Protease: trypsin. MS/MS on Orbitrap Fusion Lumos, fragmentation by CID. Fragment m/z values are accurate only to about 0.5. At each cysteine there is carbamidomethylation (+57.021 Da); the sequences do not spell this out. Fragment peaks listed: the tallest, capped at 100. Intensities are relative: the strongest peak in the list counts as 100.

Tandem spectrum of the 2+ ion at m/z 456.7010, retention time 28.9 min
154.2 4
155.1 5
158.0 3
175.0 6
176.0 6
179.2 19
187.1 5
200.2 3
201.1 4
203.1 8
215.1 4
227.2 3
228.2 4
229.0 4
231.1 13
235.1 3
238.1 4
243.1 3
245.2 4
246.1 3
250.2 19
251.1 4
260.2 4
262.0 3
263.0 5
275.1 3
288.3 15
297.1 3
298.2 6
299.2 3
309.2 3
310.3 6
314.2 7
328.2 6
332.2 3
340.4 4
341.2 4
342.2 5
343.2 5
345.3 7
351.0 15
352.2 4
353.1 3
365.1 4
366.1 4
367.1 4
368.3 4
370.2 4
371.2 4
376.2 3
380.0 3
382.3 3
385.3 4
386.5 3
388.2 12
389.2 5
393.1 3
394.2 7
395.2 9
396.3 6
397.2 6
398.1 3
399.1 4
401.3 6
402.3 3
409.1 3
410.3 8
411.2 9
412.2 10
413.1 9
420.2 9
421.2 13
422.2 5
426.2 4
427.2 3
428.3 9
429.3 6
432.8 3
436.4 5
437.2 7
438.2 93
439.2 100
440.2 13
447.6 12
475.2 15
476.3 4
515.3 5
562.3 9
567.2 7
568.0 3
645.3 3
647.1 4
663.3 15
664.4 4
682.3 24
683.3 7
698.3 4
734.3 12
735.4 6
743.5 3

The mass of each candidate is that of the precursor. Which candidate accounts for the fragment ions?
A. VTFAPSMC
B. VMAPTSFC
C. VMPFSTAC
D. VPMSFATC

Answer: C (VMPFSTAC). How many b and y ions match? 5 for A, 6 for B, 11 for C and 5 for D.

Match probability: 99%
Explained peaks: 438.2 (y4) | 682.3 (y6) | 250.2 (y2) | 179.2 (y1) | 475.2 (b4) | 663.3 (b6) | 351.0 (y3) | 231.1 (b2) | 447.6 (parent-H2O++) | 734.3 (b7) | 420.2 (y4-H2O) | 562.3 (b5) | 203.1 (a2) | 683.3 (y6 13C) | 567.2 (y5-H2O) | 735.4 (b7 13C) | 310.3 (b3-H2O) | 328.2 (b3) | 476.3 (b4 13C) | 352.2 (y3 13C) | 645.3 (b6-H2O)